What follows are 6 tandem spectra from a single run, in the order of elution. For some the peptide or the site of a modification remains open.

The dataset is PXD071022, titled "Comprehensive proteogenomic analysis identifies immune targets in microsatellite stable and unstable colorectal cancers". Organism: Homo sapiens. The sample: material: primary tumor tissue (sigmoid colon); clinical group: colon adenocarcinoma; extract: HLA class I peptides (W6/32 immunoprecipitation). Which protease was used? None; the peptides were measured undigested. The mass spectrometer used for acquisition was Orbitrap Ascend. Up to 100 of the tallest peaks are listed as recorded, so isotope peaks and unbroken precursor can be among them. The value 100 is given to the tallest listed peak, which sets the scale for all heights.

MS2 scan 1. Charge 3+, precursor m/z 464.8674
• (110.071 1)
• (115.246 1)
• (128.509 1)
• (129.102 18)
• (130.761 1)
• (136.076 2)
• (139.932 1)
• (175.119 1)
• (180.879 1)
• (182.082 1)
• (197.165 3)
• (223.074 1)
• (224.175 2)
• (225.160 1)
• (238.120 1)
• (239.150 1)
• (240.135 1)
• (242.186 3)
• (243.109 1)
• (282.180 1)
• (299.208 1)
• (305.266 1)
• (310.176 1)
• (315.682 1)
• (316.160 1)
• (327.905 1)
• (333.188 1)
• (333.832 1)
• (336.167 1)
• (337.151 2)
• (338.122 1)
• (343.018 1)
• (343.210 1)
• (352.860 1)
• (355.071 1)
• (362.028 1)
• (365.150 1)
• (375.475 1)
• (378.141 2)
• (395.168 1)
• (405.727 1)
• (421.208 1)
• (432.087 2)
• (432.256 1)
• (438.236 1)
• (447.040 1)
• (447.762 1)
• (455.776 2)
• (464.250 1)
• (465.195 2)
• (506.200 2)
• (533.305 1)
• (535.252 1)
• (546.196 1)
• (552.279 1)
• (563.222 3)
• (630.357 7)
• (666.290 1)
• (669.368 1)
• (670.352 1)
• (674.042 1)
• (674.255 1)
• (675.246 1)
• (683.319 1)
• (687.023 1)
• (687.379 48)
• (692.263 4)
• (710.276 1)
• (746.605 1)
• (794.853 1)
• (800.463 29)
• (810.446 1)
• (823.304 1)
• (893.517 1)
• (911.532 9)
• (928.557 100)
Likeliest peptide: EEHQGEMNQKY
P(correct): 0.90
Chemical formula: C57H85N17O22S; Precursor mass error: +2.0 ppm; Stretches of unproven order: E1-E6
What each peak is: 182.08 (y1 +Y) | 310.18 (y2 +K) | 438.24 (y3 +Q) | 552.28 (y4 +N) | 683.32 (y5 +M) | 710.28 (b6) | 421.21 (y3-NH3) | 535.25 (y4-NH3) | 666.29 (y5-NH3) | 378.14 (b3-H2O) | 506.20 (b4-H2O) | 563.22 (b5-H2O) | 692.26 (b6-H2O) | 823.30 (b7-H2O) | 110.07 (immonium H) | 136.08 (immonium Y)
Likely also present: KLGPTVASR (2+), giving 175.12 (y1) | 242.19 (b2) | 299.21 (b3) | 333.19 (y3) | 432.26 (y4) | 533.31 (y5) | 630.36 (y6) | 687.38 (y7) | 800.46 (y8)

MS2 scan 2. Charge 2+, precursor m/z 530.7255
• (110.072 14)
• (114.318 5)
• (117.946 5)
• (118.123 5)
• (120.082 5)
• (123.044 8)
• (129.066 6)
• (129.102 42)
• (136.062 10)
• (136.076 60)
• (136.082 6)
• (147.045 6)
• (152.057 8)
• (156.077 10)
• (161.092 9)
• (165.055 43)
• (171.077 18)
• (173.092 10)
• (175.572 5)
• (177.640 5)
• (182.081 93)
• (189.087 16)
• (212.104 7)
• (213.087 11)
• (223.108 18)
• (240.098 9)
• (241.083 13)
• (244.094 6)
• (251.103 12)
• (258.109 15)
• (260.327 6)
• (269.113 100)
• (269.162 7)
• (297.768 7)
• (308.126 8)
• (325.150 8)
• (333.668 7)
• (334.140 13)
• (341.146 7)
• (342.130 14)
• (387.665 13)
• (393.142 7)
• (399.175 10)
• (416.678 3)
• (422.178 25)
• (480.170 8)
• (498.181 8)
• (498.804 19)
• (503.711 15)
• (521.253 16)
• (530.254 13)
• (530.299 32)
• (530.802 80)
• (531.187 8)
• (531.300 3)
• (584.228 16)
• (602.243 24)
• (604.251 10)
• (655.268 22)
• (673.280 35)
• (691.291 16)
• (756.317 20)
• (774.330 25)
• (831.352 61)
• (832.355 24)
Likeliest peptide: QETSSSATSY
P(correct): 0.90
Chemical formula: C42H65N11O21; Precursor mass error: +0.8 ppm; Stretches of unproven order: Q1-E2, T3-A7
What each peak is: 182.08 (y1 +Y) | 269.11 (y2 +S) | 258.11 (b2 +QE) | 691.29 (b7) | 251.10 (y2-H2O) | 240.10 (b2-H2O) | 241.08 (b2-NH3) | 341.15 (b3-H2O) | 342.13 (b3-NH3) | 602.24 (b6-H2O) | 673.28 (b7-H2O) | 774.33 (b8-H2O) | 161.09 (internal TS-CO) | 171.08 (internal TS-H2O) | 173.09 (internal AT) | 189.09 (internal TS) | 136.08 (immonium Y)

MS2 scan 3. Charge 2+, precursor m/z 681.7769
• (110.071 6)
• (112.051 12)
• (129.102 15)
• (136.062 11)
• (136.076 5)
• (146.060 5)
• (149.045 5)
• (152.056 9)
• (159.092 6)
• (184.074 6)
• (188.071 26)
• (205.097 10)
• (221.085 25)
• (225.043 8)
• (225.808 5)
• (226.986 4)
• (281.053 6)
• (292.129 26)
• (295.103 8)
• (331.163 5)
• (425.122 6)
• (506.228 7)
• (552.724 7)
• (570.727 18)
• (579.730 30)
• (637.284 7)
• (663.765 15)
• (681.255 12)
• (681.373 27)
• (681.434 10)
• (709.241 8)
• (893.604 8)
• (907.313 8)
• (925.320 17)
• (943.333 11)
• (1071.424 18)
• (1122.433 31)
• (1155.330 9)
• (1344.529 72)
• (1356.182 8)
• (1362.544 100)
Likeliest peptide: EEDDHTSEKSW
P(correct): 0.90
Chemical formula: C56H79N15O25; Precursor mass error: +1.5 ppm; Stretches of unproven order: E1-E8
What each peak is: 205.10 (y1 +W) | 292.13 (y2 +S) | 943.33 (b8) | 1071.42 (b9 +K) | 579.73 (b10^2+ +S) | 709.24 (b6-H2O) | 925.32 (b8-H2O) | 570.73 (b10-H2O^2+) | 1362.54 (precursor) | 110.07 (immonium H) | 159.09 (immonium W)

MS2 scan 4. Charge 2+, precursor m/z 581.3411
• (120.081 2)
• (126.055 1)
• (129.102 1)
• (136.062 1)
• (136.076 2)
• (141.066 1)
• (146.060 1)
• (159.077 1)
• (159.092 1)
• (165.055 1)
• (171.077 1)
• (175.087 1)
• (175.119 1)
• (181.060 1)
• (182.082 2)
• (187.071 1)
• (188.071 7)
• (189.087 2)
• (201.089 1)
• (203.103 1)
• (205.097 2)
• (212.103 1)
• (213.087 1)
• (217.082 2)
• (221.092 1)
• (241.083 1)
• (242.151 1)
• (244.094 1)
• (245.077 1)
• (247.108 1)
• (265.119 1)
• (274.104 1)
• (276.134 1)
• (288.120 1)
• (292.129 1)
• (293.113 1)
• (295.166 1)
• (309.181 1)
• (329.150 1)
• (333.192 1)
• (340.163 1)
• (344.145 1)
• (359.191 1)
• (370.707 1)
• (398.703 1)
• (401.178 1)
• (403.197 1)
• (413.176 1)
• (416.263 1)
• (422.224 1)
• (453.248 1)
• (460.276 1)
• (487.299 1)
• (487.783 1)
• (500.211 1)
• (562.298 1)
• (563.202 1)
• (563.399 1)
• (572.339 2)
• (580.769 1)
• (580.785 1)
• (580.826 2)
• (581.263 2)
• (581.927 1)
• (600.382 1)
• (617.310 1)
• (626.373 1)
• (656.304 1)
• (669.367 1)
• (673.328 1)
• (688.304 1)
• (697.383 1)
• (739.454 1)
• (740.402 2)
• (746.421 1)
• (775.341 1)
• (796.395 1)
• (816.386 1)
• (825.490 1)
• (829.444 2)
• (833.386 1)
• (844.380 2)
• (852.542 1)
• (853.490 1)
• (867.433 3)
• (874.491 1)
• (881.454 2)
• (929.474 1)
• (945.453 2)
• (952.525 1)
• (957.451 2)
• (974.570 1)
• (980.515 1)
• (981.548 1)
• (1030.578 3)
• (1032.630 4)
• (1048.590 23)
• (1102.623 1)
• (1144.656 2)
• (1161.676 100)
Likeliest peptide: EYIRALQRL
P(correct): 0.90
Chemical formula: C52H88N16O14; Precursor mass error: +0.9 ppm; Stretches of unproven order: I3-R4, A5-L6
What each peak is: 416.26 (y3 +QRL) | 600.38 (y5 +AL) | 1032.63 (y8 +YIR) | 293.11 (b2 +EY) | 562.30 (b4 +IR) | 746.42 (b6 +AL) | 874.49 (b7 +Q) | 1030.58 (b8 +R) | 739.45 (y6-NH3) | 852.54 (y7-NH3) | 265.12 (a2) | 572.34 (precursor-H2O^2+) | 1161.68 (precursor) | 136.08 (immonium Y)

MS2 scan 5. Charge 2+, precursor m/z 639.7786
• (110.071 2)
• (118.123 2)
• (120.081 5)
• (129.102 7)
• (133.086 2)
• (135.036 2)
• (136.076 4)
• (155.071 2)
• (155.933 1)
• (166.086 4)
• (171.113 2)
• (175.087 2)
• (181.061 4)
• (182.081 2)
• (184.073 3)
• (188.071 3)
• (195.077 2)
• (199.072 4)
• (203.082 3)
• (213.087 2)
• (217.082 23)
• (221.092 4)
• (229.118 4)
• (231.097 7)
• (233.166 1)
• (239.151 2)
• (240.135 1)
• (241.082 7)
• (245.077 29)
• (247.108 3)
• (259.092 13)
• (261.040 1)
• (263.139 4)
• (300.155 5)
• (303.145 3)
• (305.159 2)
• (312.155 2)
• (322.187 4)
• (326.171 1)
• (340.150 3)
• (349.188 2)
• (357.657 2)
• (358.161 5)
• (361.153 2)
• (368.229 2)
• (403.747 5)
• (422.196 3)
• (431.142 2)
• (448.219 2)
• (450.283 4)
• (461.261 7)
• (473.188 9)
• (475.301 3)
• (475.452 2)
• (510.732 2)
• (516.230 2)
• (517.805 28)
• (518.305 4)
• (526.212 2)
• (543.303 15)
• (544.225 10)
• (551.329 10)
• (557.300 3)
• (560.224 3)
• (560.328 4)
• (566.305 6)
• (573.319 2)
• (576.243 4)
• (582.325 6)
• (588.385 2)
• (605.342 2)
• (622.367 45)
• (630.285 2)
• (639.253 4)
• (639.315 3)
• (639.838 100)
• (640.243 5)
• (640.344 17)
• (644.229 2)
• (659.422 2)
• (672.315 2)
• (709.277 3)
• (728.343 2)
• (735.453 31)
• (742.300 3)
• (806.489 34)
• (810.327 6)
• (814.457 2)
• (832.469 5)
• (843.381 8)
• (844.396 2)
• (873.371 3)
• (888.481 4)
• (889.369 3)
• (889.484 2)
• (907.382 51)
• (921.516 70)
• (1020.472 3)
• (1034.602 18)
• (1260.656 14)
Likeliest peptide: EELPTMM[Oxidation]QHF
P(correct): 0.70
Alternatives: EELPTM[Oxidation]MQHF (prob. 0.25)
The site of the modification is ambiguous.
What each peak is for the first candidate: 166.09 (y1 +F) | 303.15 (y2 +H) | 709.28 (y5 +MM[Oxidation]Q) | 810.33 (y6 +T) | 907.38 (y7 +P) | 1020.47 (y8 +L) | 510.73 (y8^2+) | 259.09 (b2 +EE) | 560.22 (y4-H2O) | 843.38 (y7-CH4SO) | 889.37 (y7-H2O) | 241.08 (b2-H2O) | 231.10 (a2) | 110.07 (immonium H) | 120.08 (immonium F)
Likely also present: DEIDAIATKRF (2+), giving 245.08 (b2) | 322.19 (y2) | 358.16 (b3) | 450.28 (y3) | 473.19 (b4) | 544.23 (b5) | 551.33 (y4) | 622.37 (y5) | 728.34 (b7) | 735.45 (y6) | 806.49 (y7) | 921.52 (y8) | 1034.60 (y9)

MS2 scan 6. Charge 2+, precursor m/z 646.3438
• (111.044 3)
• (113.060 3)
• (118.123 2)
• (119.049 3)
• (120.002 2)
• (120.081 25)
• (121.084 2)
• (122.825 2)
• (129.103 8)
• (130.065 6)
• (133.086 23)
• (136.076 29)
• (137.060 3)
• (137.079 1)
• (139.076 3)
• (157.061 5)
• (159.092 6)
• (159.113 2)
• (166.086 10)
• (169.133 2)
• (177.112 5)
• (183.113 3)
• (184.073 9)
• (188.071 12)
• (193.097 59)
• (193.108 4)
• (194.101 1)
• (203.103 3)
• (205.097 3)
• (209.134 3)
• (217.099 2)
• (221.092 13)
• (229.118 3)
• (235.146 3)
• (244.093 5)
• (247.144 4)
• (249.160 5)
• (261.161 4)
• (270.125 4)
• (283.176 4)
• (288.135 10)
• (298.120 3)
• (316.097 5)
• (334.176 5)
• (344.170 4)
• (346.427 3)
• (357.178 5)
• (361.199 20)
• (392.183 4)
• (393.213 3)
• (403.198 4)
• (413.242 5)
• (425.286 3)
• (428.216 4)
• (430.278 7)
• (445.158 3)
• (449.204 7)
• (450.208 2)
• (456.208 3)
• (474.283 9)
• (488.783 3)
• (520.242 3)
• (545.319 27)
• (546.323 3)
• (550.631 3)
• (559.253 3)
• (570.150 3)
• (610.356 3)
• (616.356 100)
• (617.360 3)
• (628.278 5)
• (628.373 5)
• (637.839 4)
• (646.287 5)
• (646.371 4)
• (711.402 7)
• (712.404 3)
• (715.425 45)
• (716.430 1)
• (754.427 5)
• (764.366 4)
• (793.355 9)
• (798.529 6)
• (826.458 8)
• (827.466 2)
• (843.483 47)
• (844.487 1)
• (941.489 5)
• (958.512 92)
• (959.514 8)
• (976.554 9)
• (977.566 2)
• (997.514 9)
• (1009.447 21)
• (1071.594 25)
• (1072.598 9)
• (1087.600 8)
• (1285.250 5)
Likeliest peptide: GYLDQVAALRW
P(correct): 0.99
Chemical formula: C60H90N16O16; Precursor mass error: +0.8 ppm; Stretches of unproven order: G1-Y2
What each peak is: 205.10 (y1 +W) | 361.20 (y2 +R) | 474.28 (y3 +L) | 545.32 (y4 +A) | 616.36 (y5 +A) | 715.43 (y6 +V) | 843.48 (y7 +Q) | 958.51 (y8 +D) | 1071.59 (y9 +L) | 221.09 (b2 +GY) | 334.18 (b3 +L) | 449.20 (b4 +D) | 1087.60 (b10) | 344.17 (y2-NH3) | 826.46 (y7-NH3) | 941.49 (y8-NH3) | 559.25 (b5-H2O) | 193.10 (a2) | 229.12 (internal LD) | 244.09 (internal DQ) | 357.18 (internal LDQ) | 392.18 (internal YLD) | 520.24 (internal YLDQ) | 136.08 (immonium Y) | 159.09 (immonium W) | 137.08 (immonium Y isotope) | 194.10 (a2 isotope) | 450.21 (b4 isotope) | 546.32 (y4 isotope) | 617.36 (y5 isotope) | 716.43 (y6 isotope) | 827.47 (y7-NH3 isotope) | 844.49 (y7 isotope) | 959.51 (y8 isotope) | 1072.60 (y9 isotope)